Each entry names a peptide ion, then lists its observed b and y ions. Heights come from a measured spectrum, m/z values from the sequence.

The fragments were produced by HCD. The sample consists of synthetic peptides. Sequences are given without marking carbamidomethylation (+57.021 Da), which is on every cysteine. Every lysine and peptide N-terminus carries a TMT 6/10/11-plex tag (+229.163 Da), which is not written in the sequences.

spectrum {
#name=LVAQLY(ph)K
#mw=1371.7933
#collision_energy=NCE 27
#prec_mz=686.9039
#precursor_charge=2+
343.254 869 b1
376.276 200 y1
442.323 999 b2
513.360 490 b3
515.780 50 y6 2+
619.305 260 y2
641.418 330 b4
732.389 300 y3
754.502 240 b5
860.448 60 y4
931.485 829 y5
997.532 110 b6
1030.554 460 y6
}

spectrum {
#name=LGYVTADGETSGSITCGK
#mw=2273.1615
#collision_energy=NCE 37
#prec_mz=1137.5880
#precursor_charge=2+
343.254 519 b1
376.276 400 y1
400.276 450 b2
433.297 430 y2
563.339 999 b3
593.328 430 y3
662.407 559 b4
694.376 689 y4
763.455 350 b5
807.460 170 y5
834.492 180 b6
894.492 200 y6
949.519 829 b7
951.513 190 y7
1038.545 320 y8
1139.593 250 y9
1325.657 440 y11
}

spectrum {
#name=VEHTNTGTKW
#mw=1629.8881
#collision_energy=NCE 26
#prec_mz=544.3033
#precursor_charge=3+
205.097 144 y1
298.174 266 b3 2+
329.239 78 b1
348.698 433 b4 2+
405.719 666 b5 2+
456.243 389 b6 2+
458.281 244 b2
484.754 222 b7 2+
535.277 300 b8 2+
562.355 533 y2
595.340 655 b3
663.403 400 y3
696.388 155 b4
720.424 999 y4
821.472 733 y5
935.515 488 y6
1036.562 100 y7
}

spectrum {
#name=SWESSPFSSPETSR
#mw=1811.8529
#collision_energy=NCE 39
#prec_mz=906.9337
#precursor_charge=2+
175.119 559 y1
262.151 170 y2
317.202 999 b1
363.199 490 y3
492.241 30 y4
503.282 340 b2
589.294 350 y5
632.324 609 b3
676.326 140 y6
719.356 330 b4
763.358 110 y7
806.388 460 b5
903.441 20 b6
910.427 40 y8
1007.479 310 y9
1050.509 90 b7
1094.511 90 y10
1137.541 70 b8
1181.543 200 y11
1224.573 60 b9
1310.586 80 y12
1496.665 50 y13
}

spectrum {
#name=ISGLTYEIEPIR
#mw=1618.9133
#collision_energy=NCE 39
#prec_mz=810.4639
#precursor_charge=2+
175.119 639 y1
288.203 20 y2
343.254 539 b1
385.256 999 y3
430.286 220 b2
487.308 220 b3
514.298 70 y4
600.392 240 b4
627.382 260 y5
701.440 290 b5
756.425 30 y6
864.503 130 b6
919.488 50 y7
993.545 360 b7
1020.536 70 y8
1106.630 80 b8
1133.620 30 y9
1190.642 90 y10
1235.672 140 b9
1277.674 260 y11
1445.809 50 b11
}

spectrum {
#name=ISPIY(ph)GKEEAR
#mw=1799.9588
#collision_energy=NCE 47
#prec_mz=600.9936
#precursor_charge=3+
175.119 759 y1
246.156 939 y2
343.254 619 b1
375.199 230 y3
430.286 999 b2
459.764 50 y6 2+
504.241 80 y4
527.339 30 b3
581.279 30 y7 2+
640.423 190 b4
649.370 20 b7 2+
686.347 100 y9 2+
729.863 50 y10 2+
861.499 20 y5
883.453 30 b5
918.521 60 y6
940.474 20 b6
1161.550 30 y7
1274.634 20 y8
1371.687 30 y9
}

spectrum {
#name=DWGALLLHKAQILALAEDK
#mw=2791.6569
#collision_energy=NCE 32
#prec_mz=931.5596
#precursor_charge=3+
345.197 300 b1
376.276 999 y1
491.303 200 y2
531.276 130 b2
588.298 80 b3
620.345 170 y3
659.335 170 b4
691.382 340 y4
746.956 599 b9 2+
772.419 210 b5
782.474 360 b10 2+
804.466 380 y5
829.516 360 y11 2+
846.503 669 b11 2+
875.504 400 y6
885.503 310 b6
898.046 380 y12 2+
903.046 729 b12 2+
954.588 260 y13 2+
959.588 519 b13 2+
988.588 330 y7
995.106 460 b14 2+
998.587 250 b7
1011.130 130 y14 2+
1051.648 220 b15 2+
1087.167 180 b16 2+
1101.672 150 y8
1131.701 120 y17 2+
1135.646 120 b8
1151.688 90 b17 2+
1209.202 300 b18 2+
1224.741 130 y18 2+
1229.730 120 y9
1300.767 150 y10
}

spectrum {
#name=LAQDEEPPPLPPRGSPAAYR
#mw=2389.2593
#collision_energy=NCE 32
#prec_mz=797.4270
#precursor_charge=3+
175.119 152 y1
343.254 135 b1
414.291 85 b2
536.288 85 y10 2+
542.350 51 b3
657.377 169 b4
689.883 17 y13 2+
721.363 17 y7
738.410 999 y14 2+
786.419 119 b5
802.931 51 y15 2+
867.452 169 y16 2+
915.462 457 b6
924.966 51 y17 2+
988.995 17 y18 2+
1024.513 102 y19 2+
1027.049 34 b18 2+
1108.581 34 b19 2+
1109.568 34 b8
1319.704 17 b10
}

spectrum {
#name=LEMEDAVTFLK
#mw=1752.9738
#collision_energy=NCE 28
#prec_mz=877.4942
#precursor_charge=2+
343.254 420 b1
376.276 719 y1
472.297 549 b2
489.360 340 y2
603.337 210 b3
636.428 310 y3
732.380 270 b4
737.476 589 y4
836.544 220 y5
847.407 999 b5
907.581 629 y6
918.444 480 b6
1017.512 539 b7
1022.608 250 y7
1118.560 280 b8
1151.651 190 y8
1265.629 170 b9
1282.691 240 y9
1378.713 190 b10
1411.734 250 y10
}